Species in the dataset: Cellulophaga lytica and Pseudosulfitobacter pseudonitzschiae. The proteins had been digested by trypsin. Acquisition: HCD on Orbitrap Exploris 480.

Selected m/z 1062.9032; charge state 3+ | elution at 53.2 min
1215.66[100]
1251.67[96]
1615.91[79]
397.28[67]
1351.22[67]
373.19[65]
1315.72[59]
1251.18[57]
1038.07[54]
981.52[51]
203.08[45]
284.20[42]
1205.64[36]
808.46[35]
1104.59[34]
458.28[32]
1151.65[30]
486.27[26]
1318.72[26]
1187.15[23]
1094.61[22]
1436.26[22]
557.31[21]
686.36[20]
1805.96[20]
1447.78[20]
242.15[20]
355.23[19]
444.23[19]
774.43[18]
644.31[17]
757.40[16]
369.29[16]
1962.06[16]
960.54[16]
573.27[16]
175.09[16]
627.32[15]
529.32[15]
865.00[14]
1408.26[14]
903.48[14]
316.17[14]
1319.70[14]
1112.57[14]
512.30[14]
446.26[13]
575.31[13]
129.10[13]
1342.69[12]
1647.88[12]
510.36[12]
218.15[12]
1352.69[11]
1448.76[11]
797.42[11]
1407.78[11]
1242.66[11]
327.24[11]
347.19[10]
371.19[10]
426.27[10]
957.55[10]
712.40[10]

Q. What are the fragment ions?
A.
y2 218.15
y3 347.19
y4 446.26
y5 575.31
y7 774.43
y9 960.54
y11 1104.59
y12 1205.64
y13 1318.72
y14 1447.78
y16 1647.88
y18 1805.96
y18 2+ 903.48
y20 1962.06
y20 2+ 981.52
y21 2+ 1038.07
y22 2+ 1094.61
y23 2+ 1151.65
y24 2+ 1187.15
y25 2+ 1215.66
y26 2+ 1251.18
y27 2+ 1315.72
y28 2+ 1351.22
y29 2+ 1407.78
y30 2+ 1436.26
b2 203.08
b3 316.17
b4 373.19
b5 486.27
b6 557.31
b7 686.36
b8 757.40
b12 1112.57
y1-H2O 129.10
y26-NH3 2+ 1242.66
y28-NH3 2+ 1342.69
a2 175.09
a5 458.28
a6 529.32
int. AIG 242.15
int. IGL 284.20
int. AIGL 355.23
y26 2+ isotope 1251.67

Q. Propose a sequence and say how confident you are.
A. MAIGLAEAGANIIGVSASLELTGSSVAKEVEAK
Confidence: high, 99%